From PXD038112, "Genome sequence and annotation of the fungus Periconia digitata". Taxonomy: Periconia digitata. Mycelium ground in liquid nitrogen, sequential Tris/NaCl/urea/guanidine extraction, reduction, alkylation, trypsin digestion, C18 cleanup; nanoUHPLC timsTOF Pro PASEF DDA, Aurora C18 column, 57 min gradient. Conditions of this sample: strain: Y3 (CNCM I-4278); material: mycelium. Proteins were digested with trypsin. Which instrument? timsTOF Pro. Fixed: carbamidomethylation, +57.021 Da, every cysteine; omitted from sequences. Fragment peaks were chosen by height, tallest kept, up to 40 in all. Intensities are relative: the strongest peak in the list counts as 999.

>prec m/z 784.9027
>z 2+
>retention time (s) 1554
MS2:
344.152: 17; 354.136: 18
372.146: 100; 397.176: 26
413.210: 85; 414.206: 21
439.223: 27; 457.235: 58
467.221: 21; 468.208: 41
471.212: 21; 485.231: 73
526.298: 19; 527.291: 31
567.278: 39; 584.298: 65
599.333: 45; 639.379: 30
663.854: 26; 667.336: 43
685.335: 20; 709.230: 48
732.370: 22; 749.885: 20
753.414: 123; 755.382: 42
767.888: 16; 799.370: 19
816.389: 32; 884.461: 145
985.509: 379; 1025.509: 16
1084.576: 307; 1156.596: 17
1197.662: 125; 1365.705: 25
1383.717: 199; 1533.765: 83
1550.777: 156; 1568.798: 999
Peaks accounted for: [(1568.80, "precursor"), (985.51, "y8"), (1084.58, "y9"), (1383.72, "y12"), (884.46, "y7"), (1197.66, "y10"), (753.41, "y6"), (372.15, "b4"), (413.21, "y3"), (485.23, "b5"), (584.30, "b6"), (457.24, "a5"), (599.33, "y10 2+"), (667.34, "b7-H2O"), (468.21, "b5-NH3"), (567.28, "b6-NH3"), (816.39, "b8"), (639.38, "y5"), (663.85, "y11 2+"), (1365.71, "y12-H2O"), (467.22, "b5-H2O"), (799.37, "b8-NH3"), (526.30, "y4"), (354.14, "b4-H2O"), (344.15, "a4"), (1156.60, "b11"), (1025.51, "b10-H2O")]
Peptide: ANGEIVTMNLIHEK 99%
Formula: C67H113N19O22S; Intensity explained: 85%; Bond coverage: 10 of 13; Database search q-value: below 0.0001; Taxon: Periconia digitata; Neutral mass: 1567.791 Da; Residues whose order the peaks leave open: A1-N2, H12-K14